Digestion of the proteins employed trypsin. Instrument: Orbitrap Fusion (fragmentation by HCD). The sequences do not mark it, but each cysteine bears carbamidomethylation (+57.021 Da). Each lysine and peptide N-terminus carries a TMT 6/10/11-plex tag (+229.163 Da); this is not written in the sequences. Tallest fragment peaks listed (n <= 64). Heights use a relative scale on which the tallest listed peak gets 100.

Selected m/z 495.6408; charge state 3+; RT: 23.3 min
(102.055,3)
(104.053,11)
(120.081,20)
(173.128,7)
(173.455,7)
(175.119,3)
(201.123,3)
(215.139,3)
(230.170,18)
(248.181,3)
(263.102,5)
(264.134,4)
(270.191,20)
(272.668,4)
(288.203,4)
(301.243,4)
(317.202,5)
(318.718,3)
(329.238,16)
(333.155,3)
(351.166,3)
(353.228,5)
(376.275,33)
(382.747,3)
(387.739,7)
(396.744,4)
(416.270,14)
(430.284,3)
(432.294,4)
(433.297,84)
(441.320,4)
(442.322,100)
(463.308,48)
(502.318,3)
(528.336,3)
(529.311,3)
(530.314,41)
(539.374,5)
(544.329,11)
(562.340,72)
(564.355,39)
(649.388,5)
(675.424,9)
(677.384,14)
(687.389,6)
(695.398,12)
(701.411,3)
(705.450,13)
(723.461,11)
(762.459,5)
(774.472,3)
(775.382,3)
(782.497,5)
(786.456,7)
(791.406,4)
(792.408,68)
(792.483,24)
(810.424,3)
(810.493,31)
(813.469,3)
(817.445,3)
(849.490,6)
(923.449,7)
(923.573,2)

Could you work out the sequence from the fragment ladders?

From precursor m/z 495.6408 and charge 3+, the neutral mass comes to 1483.901 Da.

y ions, from the C-terminus, starting at water plus a proton (19.018):
y1 376.275: +357.257 = K(+229.16)
y2 433.297: +57.022 = G
y3 562.340: +129.043 = E
y4 675.424: +113.084 = L/I
y5 762.459: +87.035 = S
y6 849.490: +87.031 = S
Gap from the last y ion to MH+: 635.42 = a stretch that the mass alone does not identify

The b ions, taken from the N-terminus, build up from a proton (1.007):
b1 329.238: +328.231 = V with the terminal +229.16
b2 442.322: +113.084 = L/I
b3 539.374: +97.052 = P
b5 723.461: +184.087 = a gap that fits P + S (order open)
b6 810.493: +87.032 = S
b7 923.573: +113.080 = L/I
Last b ion to MH+ minus water: 543.32 = a gap that fits K(+229.16) + W (order open)

Between the cleavages of b 539.374 and y 849.490, by the precursor mass: 97.05 = P

Record: peptide VLPPSSLEGK, matched; mass 1483.902 Da, calculated. The steps do not tell L from I, so the letters chosen there are not shown by the ladders.

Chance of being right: 99%
Peak labels: 442.322 b2, 433.297 y2, 562.340 y3, 376.275 y1, 810.493 b6, 792.483 b6-H2O, 230.170 intact tag, 329.238 b1, 416.270 y2-NH3, 705.450 b5-H2O, 544.329 y3-H2O, 723.461 b5, 675.424 y4, 173.128 int(SL-CO), 849.490 y6, 782.497 a6, 539.374 b3, 762.459 y5, 301.243 a1, 272.668 y3-H2O++, 201.123 int(SL), 102.055 imm E, 923.573 b7
Probable co-eluting peptide: SVNFDMTSK (3+), giving 463.308 y2, 530.314 b3, 564.355 y3, 677.384 b4, 695.398 y4, 792.408 b5, 810.424 y5, 923.449 b6